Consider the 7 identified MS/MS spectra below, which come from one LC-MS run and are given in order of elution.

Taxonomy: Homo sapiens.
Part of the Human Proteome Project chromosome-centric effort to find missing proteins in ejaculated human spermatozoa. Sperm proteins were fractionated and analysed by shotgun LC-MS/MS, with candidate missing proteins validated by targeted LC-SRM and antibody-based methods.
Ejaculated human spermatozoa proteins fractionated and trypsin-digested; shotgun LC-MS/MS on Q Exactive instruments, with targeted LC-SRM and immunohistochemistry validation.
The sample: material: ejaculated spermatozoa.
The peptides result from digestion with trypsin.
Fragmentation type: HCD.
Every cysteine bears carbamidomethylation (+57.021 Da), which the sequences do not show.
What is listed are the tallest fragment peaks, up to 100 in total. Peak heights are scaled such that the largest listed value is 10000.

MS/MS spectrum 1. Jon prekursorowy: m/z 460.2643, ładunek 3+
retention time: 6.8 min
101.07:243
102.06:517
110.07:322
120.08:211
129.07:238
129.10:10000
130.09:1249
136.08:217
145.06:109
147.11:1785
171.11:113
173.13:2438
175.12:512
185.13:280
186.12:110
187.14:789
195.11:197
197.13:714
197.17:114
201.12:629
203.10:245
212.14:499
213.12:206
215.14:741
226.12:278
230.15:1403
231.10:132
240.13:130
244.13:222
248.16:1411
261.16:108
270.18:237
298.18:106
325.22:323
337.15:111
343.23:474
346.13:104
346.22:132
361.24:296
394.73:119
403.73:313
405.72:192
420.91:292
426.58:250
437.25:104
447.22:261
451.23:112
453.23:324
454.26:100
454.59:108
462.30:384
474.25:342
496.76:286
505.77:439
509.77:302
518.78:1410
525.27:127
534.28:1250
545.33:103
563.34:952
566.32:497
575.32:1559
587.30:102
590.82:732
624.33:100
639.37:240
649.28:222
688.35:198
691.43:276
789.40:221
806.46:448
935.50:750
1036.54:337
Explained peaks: y1-H2O 129.10 | y1 147.11 | y10++ 575.32 | y2 248.16 | y9++ 518.78 | b2 230.15 | y1-NH3 130.09 | y5 563.34 | y8 935.50 | Imm-E 102.06 | b2-H2O 212.14 | b10++ 566.32 | b3 343.23 | y7 806.46 | y4 462.30 | y9 1036.54 | b3-H2O 325.22 | y7++ 403.73 | b9++ 509.77 | y3 361.24 | y6 691.43 | y11+++ 426.58 | y11++ 639.37 | b2-NH3 213.12 | b6 688.35 | y6++ 346.22 | y7-H2O++ 394.73 | parent-NH3+++ 454.59 | internal-TED 346.13 | y5-H2O 545.33 | parent-H2O+++ 454.26
Candidates, best first: {"TKLTEDKTTLTK": 0.99}

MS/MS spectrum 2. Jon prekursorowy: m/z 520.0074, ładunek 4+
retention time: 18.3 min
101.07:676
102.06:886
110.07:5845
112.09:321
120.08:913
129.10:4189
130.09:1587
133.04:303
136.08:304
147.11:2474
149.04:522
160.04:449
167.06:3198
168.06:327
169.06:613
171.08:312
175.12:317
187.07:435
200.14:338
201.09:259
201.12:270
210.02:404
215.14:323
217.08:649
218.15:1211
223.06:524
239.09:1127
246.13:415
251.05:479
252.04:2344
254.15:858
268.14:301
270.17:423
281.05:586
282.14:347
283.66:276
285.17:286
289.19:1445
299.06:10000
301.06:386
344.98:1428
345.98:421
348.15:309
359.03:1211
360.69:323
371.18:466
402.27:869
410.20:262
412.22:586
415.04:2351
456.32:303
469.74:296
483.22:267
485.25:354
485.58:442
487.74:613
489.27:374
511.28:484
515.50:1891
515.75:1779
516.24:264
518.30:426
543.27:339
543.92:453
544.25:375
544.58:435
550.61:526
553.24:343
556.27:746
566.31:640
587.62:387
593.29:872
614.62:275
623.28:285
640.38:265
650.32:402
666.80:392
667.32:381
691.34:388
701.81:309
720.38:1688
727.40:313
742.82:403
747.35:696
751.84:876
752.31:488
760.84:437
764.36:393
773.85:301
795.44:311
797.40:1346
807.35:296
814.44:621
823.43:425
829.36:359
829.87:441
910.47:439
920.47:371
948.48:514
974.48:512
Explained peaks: Imm-H 110.07 | y1-H2O 129.10 | y1 147.11 | parent-H2O++++ 515.50 | parent-NH3++++ 515.75 | b7-H2O 720.38 | y1-NH3 130.09 | y3 289.19 | y2 218.15 | a1 102.06 | y16+++ 593.29 | y4 402.27 | y10++ 556.27 | y14++ 747.35 | Imm-Q 101.07 | b5-H2O 566.31 | y8 814.44 | b2-H2O 169.06 | y9++ 487.74 | y15+++ 550.61 | b9-H2O 948.48 | y9 974.48 | y10+++ 371.18 | b15-NH3++ 829.87 | b14-H2O++ 760.84 | b2 187.07 | y5++ 270.17 | b12-H2O++ 666.80 | b15-H2O++ 829.36 | b3-H2O 282.14 | b10-H2O++ 543.27 | y2-H2O 200.14 | b7-H2O++ 360.69 | Imm-R-NH3 112.09 | y7 727.40 | Imm-C(cam) 133.04 | internal-QR 285.17 | b11-H2O++ 623.28 | b5-H2O++ 283.66 | y2-NH3 201.12 | y6 640.38 | b4-H2O 410.20
Candidates, best first: {"EGIQRPGPMHCSSTHIAAK": 0.99}

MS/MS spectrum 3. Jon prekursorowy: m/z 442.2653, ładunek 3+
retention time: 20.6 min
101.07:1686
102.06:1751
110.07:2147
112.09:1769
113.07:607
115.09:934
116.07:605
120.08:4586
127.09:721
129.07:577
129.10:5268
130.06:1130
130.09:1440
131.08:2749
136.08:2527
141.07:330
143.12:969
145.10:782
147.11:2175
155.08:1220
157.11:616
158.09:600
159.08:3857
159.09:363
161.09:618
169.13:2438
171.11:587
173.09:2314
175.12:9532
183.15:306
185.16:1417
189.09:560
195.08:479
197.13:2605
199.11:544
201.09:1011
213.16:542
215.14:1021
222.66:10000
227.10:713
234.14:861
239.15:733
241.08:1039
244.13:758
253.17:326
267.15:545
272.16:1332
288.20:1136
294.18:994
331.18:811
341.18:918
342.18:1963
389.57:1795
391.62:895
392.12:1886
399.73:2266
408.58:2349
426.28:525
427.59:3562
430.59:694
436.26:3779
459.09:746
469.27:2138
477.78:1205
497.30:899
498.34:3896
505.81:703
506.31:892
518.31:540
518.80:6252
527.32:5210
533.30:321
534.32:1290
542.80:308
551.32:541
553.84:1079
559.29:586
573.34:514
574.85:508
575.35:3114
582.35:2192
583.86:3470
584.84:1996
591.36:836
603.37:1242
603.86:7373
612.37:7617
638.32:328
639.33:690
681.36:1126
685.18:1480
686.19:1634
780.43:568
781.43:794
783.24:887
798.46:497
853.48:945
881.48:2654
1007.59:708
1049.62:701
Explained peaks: y3++ 222.66 | y1 175.12 | y10++ 612.37 | y10-NH3++ 603.86 | y8-NH3++ 518.80 | y8++ 527.32 | b2 159.08 | parent-H2O+++ 436.26 | y9++ 583.86 | y9-NH3++ 575.35 | a2 131.08 | b8 881.48 | y10+++ 408.58 | y6++ 399.73 | y7-NH3++ 469.27 | y9+++ 389.57 | Imm-R-NH3 112.09 | Imm-E 102.06 | Imm-Q 101.07 | internal-LV-CO 185.16 | b3 272.16 | y10-H2O++ 603.37 | y7++ 477.78 | internal-GL-CO 143.12 | y6-NH3 781.43 | y1-H2O 157.11 | y1-NH3 158.09 | internal-GL 171.11 | internal-LV 213.16 | y8-H2O++ 518.31 | internal-GLVR 426.28 | y4 573.34 | y9-H2O++ 574.85 | y6 798.46 | b2-H2O 141.07
Candidates, best first: {"TGLVRPQELRR": 0.99}

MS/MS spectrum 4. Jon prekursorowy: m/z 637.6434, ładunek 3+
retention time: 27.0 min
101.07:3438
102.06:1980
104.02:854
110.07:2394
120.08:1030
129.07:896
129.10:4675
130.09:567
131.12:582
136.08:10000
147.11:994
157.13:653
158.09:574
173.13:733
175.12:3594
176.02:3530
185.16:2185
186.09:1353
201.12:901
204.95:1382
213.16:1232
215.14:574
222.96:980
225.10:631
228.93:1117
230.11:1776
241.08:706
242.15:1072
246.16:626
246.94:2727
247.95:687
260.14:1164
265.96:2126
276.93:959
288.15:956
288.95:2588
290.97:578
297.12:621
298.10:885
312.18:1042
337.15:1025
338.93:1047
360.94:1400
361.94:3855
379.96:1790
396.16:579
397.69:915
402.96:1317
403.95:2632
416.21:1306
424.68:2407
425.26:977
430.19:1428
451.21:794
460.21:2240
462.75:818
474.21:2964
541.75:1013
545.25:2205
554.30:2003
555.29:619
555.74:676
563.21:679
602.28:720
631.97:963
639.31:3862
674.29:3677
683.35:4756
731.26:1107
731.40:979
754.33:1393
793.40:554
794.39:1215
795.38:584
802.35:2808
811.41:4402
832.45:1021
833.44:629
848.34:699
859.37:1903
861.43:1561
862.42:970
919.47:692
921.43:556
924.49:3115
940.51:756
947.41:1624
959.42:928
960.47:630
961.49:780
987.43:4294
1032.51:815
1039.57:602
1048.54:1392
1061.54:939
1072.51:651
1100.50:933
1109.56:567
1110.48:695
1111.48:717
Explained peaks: y5 683.35 | y6 811.41 | b8 987.43 | b5 674.29 | y1 175.12 | Imm-Q 101.07 | y7 924.49 | b6 802.35 | Imm-H 110.07 | b4 545.25 | y4 554.30 | Imm-E 102.06 | b7 859.37 | b7++ 430.19 | b3 416.21 | y6-NH3 794.39 | y2 312.18 | y3 425.26 | parent-NH3+++ 631.97 | b2 288.15 | b9 1100.50 | y6-NH3++ 397.69 | y7++ 462.75 | y9++ 555.29 | y1-NH3 158.09 | y9 1109.56 | y6-H2O 793.40
Candidates, best first: {"RMQEEQGQLQEELHR": 0.99}

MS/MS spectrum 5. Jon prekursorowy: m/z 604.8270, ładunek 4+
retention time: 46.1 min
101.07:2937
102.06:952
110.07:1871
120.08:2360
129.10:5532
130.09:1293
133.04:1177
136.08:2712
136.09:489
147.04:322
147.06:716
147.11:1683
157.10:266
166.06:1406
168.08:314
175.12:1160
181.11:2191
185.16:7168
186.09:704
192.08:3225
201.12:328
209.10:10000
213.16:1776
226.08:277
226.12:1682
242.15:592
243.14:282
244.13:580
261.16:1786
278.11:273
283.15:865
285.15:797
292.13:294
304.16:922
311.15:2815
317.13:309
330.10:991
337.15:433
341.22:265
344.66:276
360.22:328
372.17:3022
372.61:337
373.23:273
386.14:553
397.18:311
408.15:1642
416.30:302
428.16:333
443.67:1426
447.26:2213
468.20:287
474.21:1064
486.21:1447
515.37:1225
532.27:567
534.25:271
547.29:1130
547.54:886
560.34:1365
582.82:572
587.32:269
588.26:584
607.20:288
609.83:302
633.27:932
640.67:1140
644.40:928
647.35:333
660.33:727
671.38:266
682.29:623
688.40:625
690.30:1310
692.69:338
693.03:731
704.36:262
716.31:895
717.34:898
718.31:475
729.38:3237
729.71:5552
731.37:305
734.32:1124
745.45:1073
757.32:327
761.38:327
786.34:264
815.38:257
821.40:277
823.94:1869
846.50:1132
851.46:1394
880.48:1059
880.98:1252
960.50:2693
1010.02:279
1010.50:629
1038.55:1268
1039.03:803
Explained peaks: a2 185.16 | Imm-Q 101.07 | y16++ 960.50 | y14++ 823.94 | b2 213.16 | y18++ 1038.55 | y15++ isotope 880.98 | y4 515.37 | Imm-C(cam) 133.04 | y1 175.12 | y16+++ 640.67 | y7 846.50 | b10-NH3++ 547.29 | y6 745.45 | y15++ 880.48 | Imm-E 102.06 | y5 644.40 | internal-QGV 285.15 | y18+++ isotope 693.03 | y18+++ 692.69 | internal-GVC 317.13 | y3 416.30 | y17++ 1010.02 | y6++ 373.23 | y15+++ 587.32 | b3 341.22
Candidates, best first: {"VIQGVCLSRPETTETTEVIKR": 0.99}

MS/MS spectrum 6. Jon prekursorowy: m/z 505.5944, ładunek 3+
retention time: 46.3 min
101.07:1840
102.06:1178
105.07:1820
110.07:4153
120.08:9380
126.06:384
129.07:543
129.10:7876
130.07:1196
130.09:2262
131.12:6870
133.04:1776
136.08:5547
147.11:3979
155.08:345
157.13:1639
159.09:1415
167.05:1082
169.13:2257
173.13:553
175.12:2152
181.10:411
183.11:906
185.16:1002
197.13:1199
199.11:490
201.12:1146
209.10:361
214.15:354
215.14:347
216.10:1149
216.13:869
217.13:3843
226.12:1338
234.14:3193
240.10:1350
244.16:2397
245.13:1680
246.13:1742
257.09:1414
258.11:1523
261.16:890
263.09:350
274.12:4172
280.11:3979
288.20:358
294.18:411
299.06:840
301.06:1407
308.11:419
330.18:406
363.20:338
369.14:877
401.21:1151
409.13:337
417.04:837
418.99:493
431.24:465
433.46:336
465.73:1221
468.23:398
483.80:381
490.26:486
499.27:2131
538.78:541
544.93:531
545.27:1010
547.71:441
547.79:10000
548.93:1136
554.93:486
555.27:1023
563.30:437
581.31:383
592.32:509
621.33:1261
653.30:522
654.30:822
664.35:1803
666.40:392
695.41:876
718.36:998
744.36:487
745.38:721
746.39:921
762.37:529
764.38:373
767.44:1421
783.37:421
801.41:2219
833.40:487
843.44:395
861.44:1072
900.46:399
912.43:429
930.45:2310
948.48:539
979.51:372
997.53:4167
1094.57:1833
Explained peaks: y10++ 547.79 | Imm-F 120.08 | y1-H2O 129.10 | b2 274.12 | y9 997.53 | Imm-H 110.07 | y1 147.11 | y2 234.14 | y1-NH3 130.09 | y7 801.41 | y9++ 499.27 | y10 1094.57 | y6 664.35 | Imm-C(cam) 133.04 | a2 246.13 | y11++ 621.33 | Imm-E 102.06 | y7++ 401.21 | y2-H2O 216.13 | y10-H2O++ 538.78 | b7-H2O 833.40 | y9-H2O++ 490.26 | y5 563.30 | internal-PPV 294.18
Candidates, best first: {"LCFPPVHTETVSK": 0.99}

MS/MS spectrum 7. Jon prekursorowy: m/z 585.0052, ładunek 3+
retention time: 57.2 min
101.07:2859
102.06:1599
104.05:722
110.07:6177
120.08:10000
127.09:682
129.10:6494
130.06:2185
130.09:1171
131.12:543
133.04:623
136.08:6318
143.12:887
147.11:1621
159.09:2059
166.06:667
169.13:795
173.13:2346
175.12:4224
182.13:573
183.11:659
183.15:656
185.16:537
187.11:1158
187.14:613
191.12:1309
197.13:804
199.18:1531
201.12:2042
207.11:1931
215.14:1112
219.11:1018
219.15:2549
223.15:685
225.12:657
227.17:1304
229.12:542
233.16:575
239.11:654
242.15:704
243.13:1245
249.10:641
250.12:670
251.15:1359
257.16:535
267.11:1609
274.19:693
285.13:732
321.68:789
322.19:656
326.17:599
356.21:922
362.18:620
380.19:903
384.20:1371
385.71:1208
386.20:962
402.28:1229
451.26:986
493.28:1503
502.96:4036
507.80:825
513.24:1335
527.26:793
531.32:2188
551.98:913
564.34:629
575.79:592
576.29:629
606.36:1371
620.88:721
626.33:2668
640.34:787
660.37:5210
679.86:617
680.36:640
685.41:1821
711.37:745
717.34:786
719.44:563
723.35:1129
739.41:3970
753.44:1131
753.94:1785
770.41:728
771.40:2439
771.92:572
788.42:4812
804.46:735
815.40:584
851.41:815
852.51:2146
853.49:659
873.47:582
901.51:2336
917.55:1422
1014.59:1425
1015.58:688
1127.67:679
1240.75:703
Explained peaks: Imm-F 120.08 | Imm-H 110.07 | y5 660.37 | y6 788.42 | y1 175.12 | y12+++ 502.96 | b6 739.41 | Imm-Q 101.07 | b5 626.33 | a2 219.15 | y6-NH3 771.40 | y7 901.51 | y4 531.32 | y11++ 685.41 | y12++ 753.94 | internal-HE 267.11 | Imm-E 102.06 | internal-LI-CO 199.18 | internal-HELI 493.28 | y8 1014.59 | b3 384.20 | b4 513.24 | internal-LI 227.17 | internal-EL 243.13 | y3 402.28 | y6-H2O++ 385.71 | internal-EL-CO 215.14 | y7++ 451.26 | y6-NH3++ 386.20 | y13+++ 551.98 | internal-HEL 380.19 | y8++ 507.80 | internal-FHEL 527.26 | y5-H2O++ 321.68 | internal-FH 285.13 | y6-H2O 770.41 | y10++ 620.88 | internal-LQ 242.15 | y10 1240.75 | y2 274.19 | y9 1127.67 | internal-EL-H2O 225.12 | internal-HE-CO 239.11 | internal-HE-H2O 249.10 | y9++ 564.34 | internal-HEL-H2O 362.18 | y2-NH3 257.16
Candidates, best first: {"VFHELILLQEEKVR": 0.99}